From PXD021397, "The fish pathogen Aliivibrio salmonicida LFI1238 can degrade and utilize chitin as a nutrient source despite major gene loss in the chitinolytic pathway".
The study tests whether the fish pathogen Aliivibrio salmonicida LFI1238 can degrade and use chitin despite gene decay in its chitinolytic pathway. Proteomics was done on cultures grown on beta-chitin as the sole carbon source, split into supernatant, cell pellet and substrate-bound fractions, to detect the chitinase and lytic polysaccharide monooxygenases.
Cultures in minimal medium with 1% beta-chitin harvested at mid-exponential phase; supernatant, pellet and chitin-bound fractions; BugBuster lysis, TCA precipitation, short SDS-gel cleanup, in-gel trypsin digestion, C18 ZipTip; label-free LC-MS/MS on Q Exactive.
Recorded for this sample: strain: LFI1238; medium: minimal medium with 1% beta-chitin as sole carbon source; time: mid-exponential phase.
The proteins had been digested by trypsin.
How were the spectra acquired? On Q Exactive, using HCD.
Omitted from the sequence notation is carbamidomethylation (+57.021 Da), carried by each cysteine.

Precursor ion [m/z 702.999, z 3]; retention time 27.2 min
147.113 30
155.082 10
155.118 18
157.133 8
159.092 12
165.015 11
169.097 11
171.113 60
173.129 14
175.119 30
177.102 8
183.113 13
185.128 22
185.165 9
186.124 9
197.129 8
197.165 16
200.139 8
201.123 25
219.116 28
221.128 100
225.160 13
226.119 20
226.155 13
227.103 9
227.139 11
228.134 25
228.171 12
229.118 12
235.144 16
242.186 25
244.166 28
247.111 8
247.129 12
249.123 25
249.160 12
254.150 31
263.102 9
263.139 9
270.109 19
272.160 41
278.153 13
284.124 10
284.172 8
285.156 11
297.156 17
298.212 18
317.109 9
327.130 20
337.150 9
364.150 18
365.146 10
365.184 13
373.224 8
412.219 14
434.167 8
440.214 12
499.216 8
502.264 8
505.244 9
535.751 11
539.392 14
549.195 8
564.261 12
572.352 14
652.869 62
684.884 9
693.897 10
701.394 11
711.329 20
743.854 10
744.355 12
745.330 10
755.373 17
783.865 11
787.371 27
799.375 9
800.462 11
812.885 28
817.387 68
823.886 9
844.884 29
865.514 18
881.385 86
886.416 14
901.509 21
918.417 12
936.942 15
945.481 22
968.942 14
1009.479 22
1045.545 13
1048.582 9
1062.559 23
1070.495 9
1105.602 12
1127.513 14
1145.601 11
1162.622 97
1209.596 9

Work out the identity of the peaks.
- y1, 147.113
- b2, 171.113
- a3, 244.166
- b3-18, 254.150
- b3, 272.160
- y2, 278.153
- int. DSGG, 317.109
- int. TFD, 364.150
- int. SGGY, 365.146
- y3, 365.184
- y10^2, 505.244
- y15^2, 743.854
- y15^2 iso1, 744.355
- y16-64^2, 755.373
- y16^2, 787.371
- y17-64^2, 812.885
- y9-64, 817.387
- y17^2, 844.884
- y9, 881.385
- y18-64^2, 886.416
- y18^2, 918.417
- y19-64^2, 936.942
- y10-64, 945.481
- y19^2, 968.942
- y10, 1009.479
- y12-64, 1145.601
- y12, 1209.596

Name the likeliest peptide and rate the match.
GITFDSGGYSIKPSGGM(+15.99)ASMK (near certain, 99%)

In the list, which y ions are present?
y1, y2, y3, y9, y10, y12, y15, y16, y17, y18 and y19.

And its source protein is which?
Peptidase B (Aminopeptidase B) (pepB, B6EGY2), residues 197 to 217.

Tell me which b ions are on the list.
b2 and b3.